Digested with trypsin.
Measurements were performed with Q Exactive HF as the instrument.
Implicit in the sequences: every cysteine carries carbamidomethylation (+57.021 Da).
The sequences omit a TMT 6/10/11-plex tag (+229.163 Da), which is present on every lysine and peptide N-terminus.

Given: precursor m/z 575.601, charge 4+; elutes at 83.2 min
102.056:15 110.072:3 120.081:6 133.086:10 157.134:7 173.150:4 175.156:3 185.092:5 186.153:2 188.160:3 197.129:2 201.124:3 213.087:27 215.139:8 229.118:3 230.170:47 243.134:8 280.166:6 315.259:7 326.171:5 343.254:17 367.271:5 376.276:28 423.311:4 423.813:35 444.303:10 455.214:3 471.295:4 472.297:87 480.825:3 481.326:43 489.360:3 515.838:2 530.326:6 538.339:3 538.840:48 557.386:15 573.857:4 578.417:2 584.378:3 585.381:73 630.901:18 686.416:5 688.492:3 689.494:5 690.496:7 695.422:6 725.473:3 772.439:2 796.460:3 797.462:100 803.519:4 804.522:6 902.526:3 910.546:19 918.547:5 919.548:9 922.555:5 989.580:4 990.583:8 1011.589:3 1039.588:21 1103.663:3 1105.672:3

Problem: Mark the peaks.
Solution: 376.276 y1; 367.271 y2++; 423.813 y3++; 481.326 y4++; 538.840 y5++; 630.901 y7++; 695.422 y8++; 343.254 b1; 472.297 b2; 585.381 b3; 797.462 b5; 910.546 b6; 1039.588 b7; 530.326 y5-NH3++; 686.416 y8-H2O++; 315.259 a1; 444.303 a2; 557.386 a3; 1011.589 a7; 185.092 internal PD-CO; 201.124 internal DL-CO; 213.087 internal PD; 215.139 internal EI-CO; 229.118 internal DL; 243.134 internal EI; 326.171 internal IPD; 455.214 internal EIPD; 102.056 imm E; 230.170 cleaved tag

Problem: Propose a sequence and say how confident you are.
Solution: LEIPDLELADDLKK
Match probability: 0.99
Runners-up: -

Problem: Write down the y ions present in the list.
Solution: y1, y2, y3, y4, y5, y7 and y8.

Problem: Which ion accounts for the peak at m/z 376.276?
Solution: m/z 376.276 corresponds to y1, i.e. the last residue (K), charge 1+.

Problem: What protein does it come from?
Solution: Titin (Ttn, A2ASS6), residues 31230 to 31243.

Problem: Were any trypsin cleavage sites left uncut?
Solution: Missed cleavages: 1; C-terminal to K13.